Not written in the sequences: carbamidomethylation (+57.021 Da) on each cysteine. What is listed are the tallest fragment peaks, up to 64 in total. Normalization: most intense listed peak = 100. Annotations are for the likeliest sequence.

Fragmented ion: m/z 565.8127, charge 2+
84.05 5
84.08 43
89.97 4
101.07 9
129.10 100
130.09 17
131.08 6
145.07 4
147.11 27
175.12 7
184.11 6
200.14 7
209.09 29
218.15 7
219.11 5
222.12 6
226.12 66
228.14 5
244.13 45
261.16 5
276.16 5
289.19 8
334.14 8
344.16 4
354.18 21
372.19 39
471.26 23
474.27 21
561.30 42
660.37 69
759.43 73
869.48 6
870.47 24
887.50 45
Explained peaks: y1 = 147.11, y2 = 218.15, y3 = 289.19, y5 = 474.27, y6 = 561.30, y7 = 660.37, y8 = 759.43, y9 = 887.50, b2 = 244.13, b3 = 372.19, b4 = 471.26, y1-H2O = 129.10, y1-NH3 = 130.09, y2-H2O = 200.14, y9-H2O = 869.48, y9-NH3 = 870.47, b2-H2O = 226.12, b3-H2O = 354.18, int. QV = 228.14, int. SGQA = 344.16, immonium Q-NH3 = 84.05, immonium K-NH3 = 84.08, immonium Q = 101.07
Matches:
1. DKQVVSGQAAK (prob. 0.99)
Modifications: none; Chemical formula: C47H83N15O17; Theoretical neutral mass: 1129.6091 Da; Intensity explained: 89%; Bonds covered: 8 of 10; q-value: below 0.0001; Observed mass: 1129.611 Da; Residues the ladder does not order: D1-K2, G7-Q8

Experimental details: The analysed material came from Mus musculus. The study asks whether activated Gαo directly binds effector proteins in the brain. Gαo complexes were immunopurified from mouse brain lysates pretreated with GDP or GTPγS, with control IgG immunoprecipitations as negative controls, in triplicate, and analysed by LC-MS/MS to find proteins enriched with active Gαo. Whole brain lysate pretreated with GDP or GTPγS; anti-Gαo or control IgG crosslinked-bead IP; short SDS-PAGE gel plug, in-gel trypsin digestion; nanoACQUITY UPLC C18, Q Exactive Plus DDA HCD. Enzymatic digestion was performed using trypsin. Data were collected on Q Exactive Plus.